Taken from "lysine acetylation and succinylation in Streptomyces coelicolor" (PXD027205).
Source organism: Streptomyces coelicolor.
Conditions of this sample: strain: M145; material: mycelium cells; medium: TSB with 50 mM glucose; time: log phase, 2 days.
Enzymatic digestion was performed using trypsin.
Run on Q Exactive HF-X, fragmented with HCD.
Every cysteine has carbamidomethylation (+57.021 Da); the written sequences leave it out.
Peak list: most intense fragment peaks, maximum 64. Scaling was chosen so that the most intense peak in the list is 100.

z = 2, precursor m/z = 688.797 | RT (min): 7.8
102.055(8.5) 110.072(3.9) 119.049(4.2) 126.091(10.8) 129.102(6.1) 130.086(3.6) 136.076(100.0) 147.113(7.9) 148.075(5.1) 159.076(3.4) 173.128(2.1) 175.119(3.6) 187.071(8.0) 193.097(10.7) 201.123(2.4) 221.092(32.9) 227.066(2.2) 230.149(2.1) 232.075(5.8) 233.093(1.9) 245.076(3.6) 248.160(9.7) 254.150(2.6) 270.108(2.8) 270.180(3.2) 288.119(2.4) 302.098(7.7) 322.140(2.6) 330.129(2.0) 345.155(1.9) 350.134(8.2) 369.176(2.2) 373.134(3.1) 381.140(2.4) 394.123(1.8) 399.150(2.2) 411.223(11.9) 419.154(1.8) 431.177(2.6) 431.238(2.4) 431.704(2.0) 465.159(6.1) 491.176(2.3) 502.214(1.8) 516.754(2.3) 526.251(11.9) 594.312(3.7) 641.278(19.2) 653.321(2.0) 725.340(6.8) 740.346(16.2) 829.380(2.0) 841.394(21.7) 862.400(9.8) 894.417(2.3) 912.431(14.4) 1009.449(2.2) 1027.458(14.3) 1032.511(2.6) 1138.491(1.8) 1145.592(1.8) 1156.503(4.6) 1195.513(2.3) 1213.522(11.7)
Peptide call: YGEDATVDDYTK
Estimated probability: 0.99
Competing matches: -
Modifications: none | Chemical formula: C59H85N13O25 | Calculated mass: 1375.5780 Da | Explained intensity: 81% | Source protein: Secreted protein (SCO3966, Q93J40) | Residues: 194-205 | Specificity: one end was not made by the enzyme
Labelled peaks: y1 147.113, y2 248.160, y3 411.223, y4 526.251, y5 641.278, y6 740.346, y7 841.394, y8 912.431, y9 1027.458, y10 1156.503, y11 1213.522, b2 221.092, b3 350.134, b4 465.159, y1-H2O 129.102, y1-NH3 130.086, y2-H2O 230.149, y8-H2O 894.417, y9-H2O 1009.449, y10-H2O 1138.491, y11-H2O 1195.513, a2 193.097, a3 322.140, int(GE-CO) 159.076, int(TV-CO) 173.128, int(GE) 187.071, int(TV) 201.123, int(ED-H2O) 227.066, int(ED) 245.076, int(DAT-H2O) 270.108, int(DAT) 288.119, int(GED) 302.098, int(VDD) 330.129, int(GEDA) 373.134, int(DDY) 394.123, int(TVDD) 431.177, imm(E) 102.055, imm(Y) 136.076